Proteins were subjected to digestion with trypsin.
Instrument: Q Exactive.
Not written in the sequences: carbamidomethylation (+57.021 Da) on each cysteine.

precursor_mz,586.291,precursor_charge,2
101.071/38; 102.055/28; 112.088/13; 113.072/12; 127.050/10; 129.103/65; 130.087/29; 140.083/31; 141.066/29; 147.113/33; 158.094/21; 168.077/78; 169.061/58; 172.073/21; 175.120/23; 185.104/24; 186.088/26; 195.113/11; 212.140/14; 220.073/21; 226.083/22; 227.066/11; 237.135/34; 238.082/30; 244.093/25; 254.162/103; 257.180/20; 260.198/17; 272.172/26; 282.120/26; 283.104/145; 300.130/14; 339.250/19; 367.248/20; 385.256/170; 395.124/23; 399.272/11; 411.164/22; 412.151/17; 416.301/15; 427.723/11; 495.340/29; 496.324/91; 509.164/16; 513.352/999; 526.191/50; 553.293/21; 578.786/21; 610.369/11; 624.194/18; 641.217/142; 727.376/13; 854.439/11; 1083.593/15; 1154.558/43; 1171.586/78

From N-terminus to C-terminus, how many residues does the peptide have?
10 residues in total.

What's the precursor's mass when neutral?
Neutral mass = 2 × (m/z − 1.00728) = 1170.567 Da.

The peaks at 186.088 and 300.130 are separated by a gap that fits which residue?
A difference of 114.042 is observed; it matches asparagine (N), residue mass 114.043.

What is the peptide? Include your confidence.
QGNEDDPRIK
Conf.: 99%
Other candidates: none

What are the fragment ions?
101.071 (a1), 102.055 (Imm-E), 112.088 (Imm-R-NH3), 129.103 (y1-H2O), 130.087 (y1-NH3), 147.113 (y1), 158.094 (a2), 168.077 (b2-H2O), 169.061 (b2-NH3), 172.073 (internal-GN), 186.088 (b2), 226.083 (internal-NE-H2O), 244.093 (internal-NE), 254.162 (internal-PR), 260.198 (y2), 282.120 (b3-H2O), 283.104 (b3-NH3), 300.130 (b3), 367.248 (internal-PRI), 399.272 (y3-NH3), 411.164 (b4-H2O), 412.151 (b4-NH3), 416.301 (y3), 427.723 (y7-H2O²⁺), 495.340 (y4-H2O), 496.324 (y4-NH3), 513.352 (y4), 526.191 (b5-H2O), 610.369 (y5-H2O), 641.217 (b6-H2O), 854.439 (y7-H2O)

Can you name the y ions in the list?
y1, y2, y3 and y4.